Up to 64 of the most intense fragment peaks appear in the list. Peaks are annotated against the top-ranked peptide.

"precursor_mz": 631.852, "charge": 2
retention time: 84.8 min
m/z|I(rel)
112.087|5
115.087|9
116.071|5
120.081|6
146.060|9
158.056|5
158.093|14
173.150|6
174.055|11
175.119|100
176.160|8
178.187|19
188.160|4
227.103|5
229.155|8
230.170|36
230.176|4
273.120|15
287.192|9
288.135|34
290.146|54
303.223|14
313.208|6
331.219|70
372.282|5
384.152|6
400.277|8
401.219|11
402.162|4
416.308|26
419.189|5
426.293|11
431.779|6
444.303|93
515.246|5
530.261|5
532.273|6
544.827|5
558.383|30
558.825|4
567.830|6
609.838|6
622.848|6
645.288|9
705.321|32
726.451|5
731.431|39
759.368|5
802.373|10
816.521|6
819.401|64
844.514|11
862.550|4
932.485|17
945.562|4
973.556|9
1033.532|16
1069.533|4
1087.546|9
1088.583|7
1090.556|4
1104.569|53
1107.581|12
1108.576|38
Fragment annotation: 175.119 = y1 +R; 290.146 = y2 +D; 419.189 = y3 +E; 532.273 = y4 +L; 819.401 = y6 +PW[Trp->Kynurenin]; 932.485 = y7 +I; 331.219 = b1 +[TMT6plex]-T; 444.303 = b2 +I; 731.431 = b4 +PW[Trp->Kynurenin]; 844.514 = b5 +L; 973.556 = b6 +E; 1088.583 = b7 +D; 158.093 = y1-NH3; 273.120 = y2-NH3; 402.162 = y3-NH3; 515.246 = y4-NH3; 705.321 = y5-NH3; 802.373 = y6-NH3; 426.293 = b2-H2O; 303.223 = a1; 416.308 = a2; 816.521 = a5; 945.562 = a6; 622.848 = precursor-H2O 2+; 288.135 = internal PW[Trp->Kynurenin]; 401.219 = internal IPW[Trp->Kynurenin]; 530.261 = internal PW[Trp->Kynurenin]LE; 645.288 = internal PW[Trp->Kynurenin]LED; 112.087 = R-NH3 immonium; 230.170 = whole tag
Sequences that fit:
1. [TMT6plex]-TIPW[Trp->Kynurenin]LEDR 90%
Mods: a TMT 6/10/11-plex tag on the N-terminus and oxidation to kynurenine on W4; Elemental formula: C54[13C]4H92N13[15N]O17; Bond coverage: 6 of 7; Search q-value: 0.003; Source protein: Alpha-actinin-4 (ACTN4, O43707); Position in protein: 312-319; Neutral mass: 1261.689 Da; Order not shown by the fragments: P3-W4

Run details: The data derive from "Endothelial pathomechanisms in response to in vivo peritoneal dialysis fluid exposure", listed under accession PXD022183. Species: Homo sapiens. The study examines how exposure to conventional glucose-based peritoneal dialysis fluid changes the proteome of peritoneal vascular endothelium. Omental arterioles were micro-dissected from biopsies of children on peritoneal dialysis and of age-matched controls with normal renal function, then compared by TMT multiplexed proteomics; a parallel in vitro endothelial cell model tested dialysis fluid with and without alanyl-glutamine. Protease: trypsin. Instrument used: Q Exactive. Fragmentation used: HCD.